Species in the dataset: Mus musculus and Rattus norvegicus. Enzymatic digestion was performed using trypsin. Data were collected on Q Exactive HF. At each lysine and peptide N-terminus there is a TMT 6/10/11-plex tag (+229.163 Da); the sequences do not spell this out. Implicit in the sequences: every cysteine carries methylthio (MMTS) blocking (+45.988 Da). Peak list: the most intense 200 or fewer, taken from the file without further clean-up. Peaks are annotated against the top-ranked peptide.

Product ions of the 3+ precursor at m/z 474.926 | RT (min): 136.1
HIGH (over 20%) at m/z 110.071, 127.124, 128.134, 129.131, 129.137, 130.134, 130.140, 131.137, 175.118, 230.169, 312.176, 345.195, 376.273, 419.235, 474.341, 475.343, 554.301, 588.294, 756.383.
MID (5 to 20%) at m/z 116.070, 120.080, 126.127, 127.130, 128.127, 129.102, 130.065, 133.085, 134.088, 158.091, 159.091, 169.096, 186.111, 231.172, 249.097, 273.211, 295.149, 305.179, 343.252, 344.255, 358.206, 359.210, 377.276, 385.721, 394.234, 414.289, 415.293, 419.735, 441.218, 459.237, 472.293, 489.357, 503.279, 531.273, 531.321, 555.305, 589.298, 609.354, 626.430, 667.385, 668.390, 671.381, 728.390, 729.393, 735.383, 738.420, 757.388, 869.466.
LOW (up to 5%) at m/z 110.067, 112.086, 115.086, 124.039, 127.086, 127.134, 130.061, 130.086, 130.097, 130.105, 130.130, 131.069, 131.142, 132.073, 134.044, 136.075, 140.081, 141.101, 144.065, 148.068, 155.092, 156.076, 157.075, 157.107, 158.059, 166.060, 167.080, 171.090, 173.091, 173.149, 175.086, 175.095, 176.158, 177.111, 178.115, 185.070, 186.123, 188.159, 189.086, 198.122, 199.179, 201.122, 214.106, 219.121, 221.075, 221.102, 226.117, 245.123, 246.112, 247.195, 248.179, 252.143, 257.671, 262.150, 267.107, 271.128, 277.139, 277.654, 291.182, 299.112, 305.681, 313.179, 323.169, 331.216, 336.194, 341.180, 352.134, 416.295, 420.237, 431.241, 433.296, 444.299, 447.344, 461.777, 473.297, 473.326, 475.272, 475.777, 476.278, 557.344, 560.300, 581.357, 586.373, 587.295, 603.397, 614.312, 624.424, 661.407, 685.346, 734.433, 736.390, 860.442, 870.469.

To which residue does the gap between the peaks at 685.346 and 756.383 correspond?
Between the peaks lies a gap of 71.037, matching alanine (A), for which the residue mass is 71.037.

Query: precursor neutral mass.
1421.756 Da, calculated as (m/z − 1.00728) × 3.

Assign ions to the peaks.
175.118 y(1) +R, 312.176 y(2) +H, 441.218 y(3) +E, 554.301 y(4) +L, 277.654 y(4)^2, 667.385 y(5) +L, 738.420 y(6) +A, 345.195 b(1) +D, 531.273 b(2) +W, 588.294 b(3) +G, 685.346 b(4) +P, 756.383 b(5) +A, 869.466 b(6) +L, 157.107 y(1)-H2O, 158.091 y(1)-NH3, 295.149 y(2)-NH3, 503.279 a(2), 560.300 a(3), 728.390 a(5), 141.101 int. PA-CO, 169.096 int. PA, 226.117 int. GPA, 249.097 int. EH-H2O, 267.107 int. EH, 110.071 Imm-H, 112.086 Imm-R-NH3, 159.091 Imm-W, 230.169 whole tag, 126.127 reporter ion, 127.124 reporter ion, 127.130 reporter ion, 127.134 reporter ion, 128.127 reporter ion, 128.134 reporter ion, 129.131 reporter ion, 129.137 reporter ion, 130.130 reporter ion, 130.134 reporter ion, 130.140 reporter ion, 131.137 reporter ion, 131.142 reporter ion, 231.172 whole tag 13C, 313.179 y(2) 13C, 555.305 y(4) 13C, 589.298 b(3) 13C, 668.390 y(5) 13C, 729.393 a(5) 13C, 757.388 b(5) 13C, 870.469 b(6) 13C

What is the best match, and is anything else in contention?
DWGPALLEHR (confidence 99%)

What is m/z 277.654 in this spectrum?
The signal at m/z 277.654 corresponds to y(4)^2, namely the last 4 residues (LEHR), charge 2+.

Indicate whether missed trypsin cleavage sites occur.
No missed cleavages.

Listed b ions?
b1, b2, b3, b4, b5 and b6.

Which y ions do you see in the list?
y1, y2, y3, y4, y5 and y6.